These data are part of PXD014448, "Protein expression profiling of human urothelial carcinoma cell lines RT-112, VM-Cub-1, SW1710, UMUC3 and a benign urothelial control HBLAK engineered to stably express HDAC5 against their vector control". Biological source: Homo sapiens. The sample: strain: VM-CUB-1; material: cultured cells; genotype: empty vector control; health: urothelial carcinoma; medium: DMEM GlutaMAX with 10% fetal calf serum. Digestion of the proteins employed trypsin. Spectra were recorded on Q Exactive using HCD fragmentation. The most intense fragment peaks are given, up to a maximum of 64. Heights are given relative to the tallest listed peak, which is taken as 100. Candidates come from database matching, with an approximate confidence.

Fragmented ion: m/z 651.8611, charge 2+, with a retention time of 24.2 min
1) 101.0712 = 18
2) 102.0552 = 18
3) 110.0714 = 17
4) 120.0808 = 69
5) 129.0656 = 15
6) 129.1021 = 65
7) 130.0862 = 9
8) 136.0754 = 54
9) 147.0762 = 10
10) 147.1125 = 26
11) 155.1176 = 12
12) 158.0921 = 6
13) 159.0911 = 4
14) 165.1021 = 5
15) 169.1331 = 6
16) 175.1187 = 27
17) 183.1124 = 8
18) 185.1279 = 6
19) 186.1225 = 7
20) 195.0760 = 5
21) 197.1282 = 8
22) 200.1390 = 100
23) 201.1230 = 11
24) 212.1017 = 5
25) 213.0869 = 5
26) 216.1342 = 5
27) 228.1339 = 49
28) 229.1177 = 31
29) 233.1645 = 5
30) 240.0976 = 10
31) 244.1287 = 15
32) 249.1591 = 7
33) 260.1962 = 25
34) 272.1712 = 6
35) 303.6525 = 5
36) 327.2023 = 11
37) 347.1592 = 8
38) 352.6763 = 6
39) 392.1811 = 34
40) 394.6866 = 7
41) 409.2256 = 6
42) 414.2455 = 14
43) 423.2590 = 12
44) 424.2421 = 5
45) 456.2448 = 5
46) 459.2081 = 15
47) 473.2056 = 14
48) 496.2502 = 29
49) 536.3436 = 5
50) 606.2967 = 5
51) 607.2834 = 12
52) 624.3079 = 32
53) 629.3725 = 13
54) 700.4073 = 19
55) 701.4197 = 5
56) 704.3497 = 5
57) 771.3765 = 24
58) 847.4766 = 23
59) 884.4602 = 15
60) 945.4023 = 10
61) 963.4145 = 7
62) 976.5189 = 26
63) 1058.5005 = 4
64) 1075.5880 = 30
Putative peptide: [+57.0215]-GIVEFASKPAAR (confidence 55%)
Observed mass: 1301.708 Da
Assignments:
a2	200.14
imm F	120.08
b2	228.13
y10	1075.59
y1	175.12
y9	976.52
y8	847.48
y7	700.41
imm E	102.06
y4	414.25
y6	629.37
b3	327.20
y1-NH3	158.09
b4	456.24
y8^2+	424.24